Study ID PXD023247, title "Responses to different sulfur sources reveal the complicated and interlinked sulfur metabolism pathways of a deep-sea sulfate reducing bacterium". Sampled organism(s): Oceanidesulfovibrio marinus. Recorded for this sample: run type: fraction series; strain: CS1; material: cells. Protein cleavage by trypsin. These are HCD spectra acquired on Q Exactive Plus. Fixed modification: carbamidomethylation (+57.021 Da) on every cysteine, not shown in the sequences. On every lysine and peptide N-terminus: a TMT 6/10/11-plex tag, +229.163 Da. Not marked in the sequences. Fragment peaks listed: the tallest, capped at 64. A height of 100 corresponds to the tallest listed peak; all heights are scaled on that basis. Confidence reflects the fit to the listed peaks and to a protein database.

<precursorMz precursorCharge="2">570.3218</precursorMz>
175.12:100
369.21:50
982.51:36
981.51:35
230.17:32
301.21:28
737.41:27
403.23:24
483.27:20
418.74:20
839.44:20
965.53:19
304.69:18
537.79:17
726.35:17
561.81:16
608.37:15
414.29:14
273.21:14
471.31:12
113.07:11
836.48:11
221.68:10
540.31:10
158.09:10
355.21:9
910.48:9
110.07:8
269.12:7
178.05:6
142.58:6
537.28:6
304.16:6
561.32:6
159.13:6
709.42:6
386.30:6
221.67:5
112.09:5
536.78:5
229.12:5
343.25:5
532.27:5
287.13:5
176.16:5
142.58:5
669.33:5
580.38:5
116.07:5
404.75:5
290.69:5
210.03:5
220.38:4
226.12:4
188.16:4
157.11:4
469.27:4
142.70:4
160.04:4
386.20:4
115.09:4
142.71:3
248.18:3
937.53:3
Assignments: 175.12 is y1 +R, 304.16 is y2 +E, 403.23 is y3 +V, 532.27 is y4 +E, 669.33 is y5 +H, 726.35 is y6 +G, 839.44 is y7 +L, 301.21 is b1 +A, 414.29 is b2 +L, 471.31 is b3 +G, 608.37 is b4 +H, 304.69 is b4 2+, 737.41 is b5 +E, 369.21 is b5 2+, 836.48 is b6 +V, 418.74 is b6 2+, 965.53 is b7 +E, 483.27 is b7 2+, 157.11 is y1-H2O, 158.09 is y1-NH3, 287.13 is y2-NH3, 386.20 is y3-NH3, 273.21 is a1, 386.30 is a2, 580.38 is a4, 709.42 is a5, 937.53 is a7, 561.32 is parent-H2O 2+, 561.81 is parent-NH3 2+, 229.12 is int(EV), 110.07 is imm(H), 112.09 is imm(R-NH3), 230.17 is whole tag
Sequence: ALGHEVER
Confidence: almost certain, 99%
Mods: only the fixed ones
Elemental formula: C46[13C]4H83N14[15N]O15
Theoretical neutral mass: 1138.6298 Da
Precursor error: -0.6 ppm
Matched intensity: 69%
Cleavages seen: 7 of 7
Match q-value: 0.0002
Order taken from the database: none